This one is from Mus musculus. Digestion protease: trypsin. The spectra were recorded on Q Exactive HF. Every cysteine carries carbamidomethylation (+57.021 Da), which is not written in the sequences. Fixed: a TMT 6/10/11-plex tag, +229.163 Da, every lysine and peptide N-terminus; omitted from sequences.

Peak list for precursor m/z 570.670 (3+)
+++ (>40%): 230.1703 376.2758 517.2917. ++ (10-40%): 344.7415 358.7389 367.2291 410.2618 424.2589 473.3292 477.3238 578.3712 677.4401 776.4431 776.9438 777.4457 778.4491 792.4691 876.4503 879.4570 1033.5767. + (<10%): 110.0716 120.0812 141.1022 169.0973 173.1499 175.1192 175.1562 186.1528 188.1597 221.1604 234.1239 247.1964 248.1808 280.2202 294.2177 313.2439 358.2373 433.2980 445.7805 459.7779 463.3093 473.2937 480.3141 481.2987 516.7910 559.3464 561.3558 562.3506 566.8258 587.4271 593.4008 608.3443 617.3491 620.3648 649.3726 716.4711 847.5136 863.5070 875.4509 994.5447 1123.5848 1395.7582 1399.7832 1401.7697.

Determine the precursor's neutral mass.
1708.988 Da, which is the difference m/z − 1.00728 multiplied by 3.

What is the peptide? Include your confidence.
KEFPDGTTK
Reliability: 0.90

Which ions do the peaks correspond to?
y_1 376.2758, y_2 477.3238, y_3 578.3712, y_7 994.5447, y_8 1123.5848, b_1 587.4271, b_1²⁺ 294.2177, b_2 716.4711, b_2²⁺ 358.7389, b_6²⁺ 566.8258, b_7²⁺ 617.3491, b_7-H2O²⁺ 608.3443, imm. F 120.0812, whole tag 230.1703

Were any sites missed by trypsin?
The chain stayed uncut after K1, which makes 1.